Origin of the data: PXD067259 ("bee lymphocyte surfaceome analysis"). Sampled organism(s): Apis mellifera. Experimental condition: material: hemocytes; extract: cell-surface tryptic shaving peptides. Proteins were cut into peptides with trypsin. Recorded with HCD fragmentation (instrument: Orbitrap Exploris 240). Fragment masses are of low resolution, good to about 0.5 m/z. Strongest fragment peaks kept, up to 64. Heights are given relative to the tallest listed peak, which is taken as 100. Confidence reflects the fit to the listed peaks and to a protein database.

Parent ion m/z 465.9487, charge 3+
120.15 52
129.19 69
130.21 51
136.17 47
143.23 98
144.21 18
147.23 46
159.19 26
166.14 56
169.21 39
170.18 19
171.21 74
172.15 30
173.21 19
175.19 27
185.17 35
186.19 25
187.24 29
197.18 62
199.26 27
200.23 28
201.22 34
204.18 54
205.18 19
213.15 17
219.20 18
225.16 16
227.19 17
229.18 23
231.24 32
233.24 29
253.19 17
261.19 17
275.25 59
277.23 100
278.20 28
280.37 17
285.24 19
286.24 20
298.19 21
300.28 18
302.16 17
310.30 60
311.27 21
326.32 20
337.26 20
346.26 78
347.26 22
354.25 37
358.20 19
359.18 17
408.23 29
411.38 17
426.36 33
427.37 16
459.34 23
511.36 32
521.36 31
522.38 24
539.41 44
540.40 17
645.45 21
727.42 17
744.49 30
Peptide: KTPVILGNNIAAGK
Confidence: high
Runners-up: nothing close
Elemental formula: C62H110N18O18 | Monoisotopic mass: 1394.8245 Da | Precursor error: -0.2 ppm | Share of listed intensity explained: 22% | Bonds covered: 8 of 13 | Source protein: Elongation factor 1-beta' (552649, A0A7M7R9H2) | Protein positions: 72-85 | Protein's organism: Apis mellifera | Neutral mass: 1394.824 Da
Ions assigned: {"129.19": "y(1)-H2O", "147.23": "y(1)", "204.18": "y(2)", "213.15": "b(2)-NH3", "275.25": "y(3)", "346.26": "y(4)", "426.36": "b(4)", "459.34": "y(5)", "539.41": "b(5)", "540.40": "b(5) 13C", "744.49": "y(8)"}